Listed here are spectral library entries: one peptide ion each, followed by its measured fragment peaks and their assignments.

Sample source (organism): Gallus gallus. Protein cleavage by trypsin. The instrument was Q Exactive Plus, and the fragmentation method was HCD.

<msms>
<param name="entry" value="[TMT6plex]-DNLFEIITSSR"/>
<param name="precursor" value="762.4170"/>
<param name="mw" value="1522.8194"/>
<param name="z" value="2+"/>
<mz>112.087 120.081 158.092 175.119 188.159 230.170 245.125 262.151 273.212 277.118 332.156 345.196 349.184 360.200 431.245 433.204 450.230 459.238 544.328 563.312 572.324 676.398 719.389 740.402 747.410 753.410 805.435 820.436 848.434 952.511 961.514 1065.577 1074.604 1162.605 1179.635 1294.668 1348.680 1349.672 1365.698 1366.697</mz>
<intensity>7 16 14 41 8 37 16 7 9 9 9 44 9 9 10 11 11 30 16 12 36 28 25 13 10 41 17 8 100 31 57 11 22 9 39 17 11 13 43 82</intensity>
<ann>"imm(R-NH3)" "imm(F)" "y1-NH3" "y1" "" "whole tag" "y2-NH3" "y2" "" "FE internal" "y3-NH3" "b1" "y3" "" "a2" "y4-NH3" "y4" "b2" "a3" "y5" "b3" "y6" "b4" "" "" "prec-H2O++" "y7" "a5" "b5" "y8" "b6" "y9" "b7" "y10-NH3" "y10" "" "" "" "" ""</ann>
</msms>
Assignment confidence: 99%

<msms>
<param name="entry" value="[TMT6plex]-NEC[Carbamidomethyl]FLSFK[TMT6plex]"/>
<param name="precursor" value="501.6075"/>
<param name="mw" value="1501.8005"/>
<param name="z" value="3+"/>
<mz>102.055 103.054 116.016 120.081 133.043 136.076 176.160 201.123 207.113 230.170 237.131 245.644 254.123 262.176 271.641 317.146 344.213 376.275 445.260 459.276 473.255 490.281 523.344 539.337 542.275 592.361 605.290 609.372 610.270 610.375 620.358 632.279 633.285 689.342 705.443 723.459 752.358 780.353 893.431 962.452</mz>
<intensity>3 5 15 100 6 4 2 2 14 21 3 4 3 3 9 2 11 59 6 2 26 15 35 2 25 3 19 4 2 69 3 3 67 5 3 8 28 37 4 5</intensity>
<ann>"imm(E)" "" "" "imm(F)" "imm(C(cam))" "" "" "LS internal" "" "whole tag" "" "" "" "y2++" "" "" "b1" "y1" "a2" "" "b2" "" "y2" "" "" "y3-H2O" "a3" "" "" "y3" "" "" "b3" "" "y4-H2O" "y4" "a4" "b4" "b5" "b6-H2O"</ann>
</msms>
Assignment confidence: 99%